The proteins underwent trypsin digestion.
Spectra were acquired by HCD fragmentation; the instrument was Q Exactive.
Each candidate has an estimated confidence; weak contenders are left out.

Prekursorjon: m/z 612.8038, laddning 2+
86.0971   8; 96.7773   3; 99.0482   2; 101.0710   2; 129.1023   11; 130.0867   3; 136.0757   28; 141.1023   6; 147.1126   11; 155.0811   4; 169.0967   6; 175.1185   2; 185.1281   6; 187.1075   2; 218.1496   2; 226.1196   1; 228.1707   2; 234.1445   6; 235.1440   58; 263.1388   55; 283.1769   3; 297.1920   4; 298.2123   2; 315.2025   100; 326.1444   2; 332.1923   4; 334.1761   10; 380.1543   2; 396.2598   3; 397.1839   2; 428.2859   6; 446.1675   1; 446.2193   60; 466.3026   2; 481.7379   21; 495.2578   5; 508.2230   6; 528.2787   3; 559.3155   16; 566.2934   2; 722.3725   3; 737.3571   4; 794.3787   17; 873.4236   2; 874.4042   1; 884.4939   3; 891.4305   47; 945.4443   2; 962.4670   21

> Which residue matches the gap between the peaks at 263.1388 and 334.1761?
The residue matching the gap of 71.0373 is alanine (A), residue mass 71.0371.

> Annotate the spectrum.
y1 = 147.11 | y3 = 332.19 | y4 = 495.26 | y5 = 566.29 | y7 = 737.36 | y8 = 794.38 | y9 = 891.43 | y9 2+ = 446.22 | y10 = 962.47 | y10 2+ = 481.74 | b2 = 263.14 | b3 = 334.18 | y1-H2O = 129.10 | y1-NH3 = 130.09 | y9-NH3 = 874.40 | y10-NH3 = 945.44 | a2 = 235.14 | internal AP-CO = 141.10 | internal PG = 155.08 | internal AP = 169.10 | internal APG = 226.12 | internal PGGN = 326.14 | internal PGGNA = 397.18 | imm Q = 101.07 | imm Y = 136.08

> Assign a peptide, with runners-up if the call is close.
YVAPGGNAYGQK 99%

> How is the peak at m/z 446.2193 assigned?
m/z 446.2193 is labelled y9 2+, which refers to the last 9 residues (PGGNAYGQK), charge 2+.